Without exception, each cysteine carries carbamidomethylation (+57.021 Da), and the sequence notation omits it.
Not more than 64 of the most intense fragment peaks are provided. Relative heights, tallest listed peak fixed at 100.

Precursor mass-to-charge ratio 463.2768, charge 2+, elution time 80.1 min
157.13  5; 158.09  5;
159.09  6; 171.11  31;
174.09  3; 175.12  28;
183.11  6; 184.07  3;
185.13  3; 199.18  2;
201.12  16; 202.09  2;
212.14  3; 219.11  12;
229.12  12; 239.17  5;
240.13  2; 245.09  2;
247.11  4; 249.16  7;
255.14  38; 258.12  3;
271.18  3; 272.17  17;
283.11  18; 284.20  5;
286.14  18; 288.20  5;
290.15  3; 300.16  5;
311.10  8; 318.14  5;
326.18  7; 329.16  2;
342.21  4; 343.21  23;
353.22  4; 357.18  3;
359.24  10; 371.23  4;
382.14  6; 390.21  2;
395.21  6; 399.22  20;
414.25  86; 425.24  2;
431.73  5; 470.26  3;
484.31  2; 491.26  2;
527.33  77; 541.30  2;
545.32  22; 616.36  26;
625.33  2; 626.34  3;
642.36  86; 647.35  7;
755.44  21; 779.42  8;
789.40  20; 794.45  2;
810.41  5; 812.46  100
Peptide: IGLDIAAPR
P(correct): 0.90
Lower-ranked matches: none
PTMs: none; Formula: C41H72N12O12; Error: -0.2 ppm; Intensity explained: 71%; Bonds covered: 8 of 8; Neutral mass: 924.539 Da; Order taken from the database: none
What each peak is: internal-IA-CO = 157.13 | y1-NH3 = 158.09 | b2 = 171.11 | y1 = 175.12 | internal-IA = 185.13 | internal-LD-CO = 201.12 | internal-LD = 229.12 | internal-AAP = 240.13 | y2-NH3 = 255.14 | y2 = 272.17 | b3 = 284.20 | internal-GLD = 286.14 | internal-DIA = 300.16 | y3-NH3 = 326.18 | y3 = 343.21 | internal-IAAP = 353.22 | b4 = 399.22 | y4 = 414.25 | y5 = 527.33 | y6-NH3 = 625.33 | y6 = 642.36 | y7 = 755.44 | y8-H2O = 794.45 | y8 = 812.46

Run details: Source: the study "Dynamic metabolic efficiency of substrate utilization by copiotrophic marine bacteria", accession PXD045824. Species in the dataset: Alteromonas macleodii and Ruegeria pomeroyi DSS-3. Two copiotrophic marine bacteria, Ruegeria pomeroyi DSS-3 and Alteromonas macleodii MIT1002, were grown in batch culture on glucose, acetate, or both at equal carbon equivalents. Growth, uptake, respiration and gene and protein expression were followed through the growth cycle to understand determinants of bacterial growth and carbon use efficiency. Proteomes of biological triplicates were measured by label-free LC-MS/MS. Sample conditions: strain: DSS-3; material: cells; medium: acetate. Protease used: trypsin. Measured on Orbitrap Fusion.